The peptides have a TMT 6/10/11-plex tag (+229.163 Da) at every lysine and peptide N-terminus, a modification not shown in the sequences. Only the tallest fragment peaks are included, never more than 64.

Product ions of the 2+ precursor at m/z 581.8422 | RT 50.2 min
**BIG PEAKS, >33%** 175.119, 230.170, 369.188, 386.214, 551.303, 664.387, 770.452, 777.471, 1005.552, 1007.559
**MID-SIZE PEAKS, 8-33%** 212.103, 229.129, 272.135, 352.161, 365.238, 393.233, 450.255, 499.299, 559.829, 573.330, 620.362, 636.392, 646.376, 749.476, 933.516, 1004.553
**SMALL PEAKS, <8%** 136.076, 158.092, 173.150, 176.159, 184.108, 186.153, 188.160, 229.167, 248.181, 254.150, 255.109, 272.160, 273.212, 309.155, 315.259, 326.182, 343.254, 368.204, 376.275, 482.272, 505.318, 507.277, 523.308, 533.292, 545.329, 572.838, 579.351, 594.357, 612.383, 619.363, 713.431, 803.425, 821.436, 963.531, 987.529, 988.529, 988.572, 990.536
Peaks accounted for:
175.119 → y1+
386.214 → y3+
499.299 → y4+
612.383 → y5+
713.431 → y6+
770.452 → y7+
393.233 → b1+
450.255 → b2+
551.303 → b3+
664.387 → b4+
777.471 → b5+
988.572 → b7+
158.092 → y1-NH3+
272.135 → y2-NH3+
368.204 → y3-H2O+
369.188 → y3-NH3+
482.272 → y4-NH3+
533.292 → b3-H2O+
646.376 → b4-H2O+
365.238 → a1+
523.308 → a3+
636.392 → a4+
749.476 → a5+
572.838 → parent-H2O++
573.330 → parent-NH3++
184.108 → internal PN-CO
212.103 → internal PN
254.150 → internal GTL-H2O
272.160 → internal GTL
136.076 → immonium Y
230.170 → intact tag
Candidate peptides:
* YGTLIPNR | 99%
Monoisotopic mass: 1161.6709 Da
Precursor error: -0.9 ppm
Intensity explained: 68%
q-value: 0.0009
Protein match: Protein boule (bol, Q24207)
Protein positions: 27-34
Protein's organism: Drosophila melanogaster
Observed mass: 1161.670 Da
Order taken from the database: P6-N7

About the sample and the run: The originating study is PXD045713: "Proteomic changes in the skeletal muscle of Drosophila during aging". In terms of species, the sample is from Drosophila melanogaster. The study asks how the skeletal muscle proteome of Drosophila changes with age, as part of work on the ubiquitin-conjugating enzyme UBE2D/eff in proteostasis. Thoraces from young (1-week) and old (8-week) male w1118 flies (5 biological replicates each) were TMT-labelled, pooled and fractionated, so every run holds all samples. Experimental condition: run type: fraction series; strain: w1118; material: thorax (skeletal muscle), male; mixed conditions: age 1 week and 8 weeks; fraction: 2. Peptides were produced with trypsin as the protease. For these measurements the instrument was Orbitrap Fusion and fragmentation was done by HCD.